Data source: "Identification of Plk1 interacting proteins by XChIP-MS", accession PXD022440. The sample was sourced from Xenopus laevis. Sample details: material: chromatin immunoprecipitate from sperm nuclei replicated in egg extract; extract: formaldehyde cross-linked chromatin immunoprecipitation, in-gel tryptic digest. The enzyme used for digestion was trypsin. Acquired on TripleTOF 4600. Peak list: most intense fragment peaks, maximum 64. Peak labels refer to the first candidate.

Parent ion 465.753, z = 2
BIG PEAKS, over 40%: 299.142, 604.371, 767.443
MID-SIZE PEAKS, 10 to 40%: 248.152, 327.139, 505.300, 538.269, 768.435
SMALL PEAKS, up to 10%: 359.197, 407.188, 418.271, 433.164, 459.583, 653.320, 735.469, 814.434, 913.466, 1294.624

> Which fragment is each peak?
299.142 is a2 | 327.139 is b2 | 359.197 is int. SGLT | 418.271 is y4 | 505.300 is y5 | 604.371 is y6 | 767.443 is y7

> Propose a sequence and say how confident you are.
  YYVSGLTK	99%

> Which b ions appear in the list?
b2.

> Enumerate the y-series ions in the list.
y4, y5, y6 and y7.

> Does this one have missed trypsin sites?
Zero missed sites.